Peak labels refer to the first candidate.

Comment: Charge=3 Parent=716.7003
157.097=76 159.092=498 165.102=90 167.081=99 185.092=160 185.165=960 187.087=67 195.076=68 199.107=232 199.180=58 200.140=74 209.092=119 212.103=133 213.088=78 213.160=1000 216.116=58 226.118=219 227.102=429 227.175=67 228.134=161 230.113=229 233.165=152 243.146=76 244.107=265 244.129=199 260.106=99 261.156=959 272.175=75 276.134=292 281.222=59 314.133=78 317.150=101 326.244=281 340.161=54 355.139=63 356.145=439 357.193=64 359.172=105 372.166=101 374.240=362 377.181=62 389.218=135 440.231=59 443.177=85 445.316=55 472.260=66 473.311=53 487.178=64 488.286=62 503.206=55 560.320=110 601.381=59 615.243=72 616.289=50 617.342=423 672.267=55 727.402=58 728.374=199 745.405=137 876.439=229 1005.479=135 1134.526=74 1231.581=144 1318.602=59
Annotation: 261.16 y2 +NK, 374.24 y3 +I, 560.32 y4 +W, 617.34 y5 +G, 745.41 y6 +Q, 876.44 y7 +M, 1005.48 y8 +E, 1134.53 y9 +E, 1231.58 y10 +P, 616.29 y10++, 1318.60 y11 +S, 213.16 b2 +VL, 326.24 b3 +L, 473.31 b4 +F, 243.15 y2-H2O, 244.13 y2-NH3, 728.37 y6-NH3, 185.17 a2, 445.32 a4, 157.10 internal SP-CO, 167.08 internal SP-H2O, 185.09 internal SP, 199.11 internal PE-CO, 199.18 internal LL-CO, 200.14 internal IN-CO, 209.09 internal PE-H2O, 212.10 internal QT-H2O, 227.10 internal PE, 227.18 internal LL, 228.13 internal IN, 230.11 internal QT, 244.11 internal GW, 260.11 internal MQ, 276.13 internal FQ, 314.13 internal SPE, 356.15 internal PEE, 357.19 internal GWI, 359.17 internal FQT-H2O, 372.17 internal QGW, 377.18 internal FQT, 389.22 internal LFQ, 443.18 internal SPEE, 503.21 internal MQGW, 615.24 internal PEEMQ, 672.27 internal PEEMQG, 159.09 W immonium
Assignment: VLLFQTQSPEEMQGWINK (prob. 99%)
Modifications: none | Formula: C97H150N24O29S | Precursor error: +3.2 ppm | Species: Mus musculus | Order not fixed by the main ion series: V1-L2, Q5-Q7, N17-K18

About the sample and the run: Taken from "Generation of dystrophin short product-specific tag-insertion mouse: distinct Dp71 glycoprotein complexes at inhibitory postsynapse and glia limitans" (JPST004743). The biological source of the sample is Mus musculus. Proteolytic enzyme: trypsin. Instrument: Q Exactive; fragmentation: HCD.